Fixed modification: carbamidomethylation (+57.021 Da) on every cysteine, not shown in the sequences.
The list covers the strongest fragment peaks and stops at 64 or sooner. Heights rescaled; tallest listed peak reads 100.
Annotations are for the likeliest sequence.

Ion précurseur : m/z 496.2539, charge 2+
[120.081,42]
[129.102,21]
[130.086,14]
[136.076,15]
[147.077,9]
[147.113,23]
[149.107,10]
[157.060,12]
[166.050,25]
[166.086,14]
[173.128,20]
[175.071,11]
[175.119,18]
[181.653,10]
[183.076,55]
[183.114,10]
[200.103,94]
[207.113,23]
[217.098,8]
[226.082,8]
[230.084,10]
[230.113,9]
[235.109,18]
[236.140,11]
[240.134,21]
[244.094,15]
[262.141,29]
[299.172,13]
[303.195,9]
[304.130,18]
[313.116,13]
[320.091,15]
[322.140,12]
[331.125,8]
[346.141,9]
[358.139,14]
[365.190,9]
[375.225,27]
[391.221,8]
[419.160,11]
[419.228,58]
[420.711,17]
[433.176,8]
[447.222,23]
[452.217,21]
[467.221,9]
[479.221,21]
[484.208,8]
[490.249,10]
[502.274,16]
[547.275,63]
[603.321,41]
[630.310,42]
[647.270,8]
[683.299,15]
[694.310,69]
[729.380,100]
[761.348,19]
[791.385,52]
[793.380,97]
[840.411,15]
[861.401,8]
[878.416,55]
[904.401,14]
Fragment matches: 175.119 (y1); 502.274 (y4); 603.321 (y5); 791.385 (y7); 878.416 (y8); 183.114 (b2-18); 240.134 (b3-18); 173.128 (a2)
Best hit: ISGMTAQQR
Match probability: 99%
Other possibilities: none
PTMs: none
Calculated monoisotopic mass: 990.4917 Da
Share of listed intensity explained: 15%
Bonds covered: 5 of 8
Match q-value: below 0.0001
Species: Mycobacterium tuberculosis
Order taken from the database: G3-M4, A6-Q8
Likely interfering peptide: AQVM[Oxidation]GDLDK/2 at m/z 496.74, with 147.113 (y1); 200.103 (b2); 262.141 (y2); 299.172 (b3); 375.225 (y3); 490.249 (y4); 547.275 (y5); 694.310 (y6); 793.380 (y7)

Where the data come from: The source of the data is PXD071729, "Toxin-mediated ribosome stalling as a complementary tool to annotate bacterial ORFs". The origin of the sample is Mycobacterium tuberculosis H37Rv. Digested with trypsin. The spectra were recorded on Orbitrap Eclipse.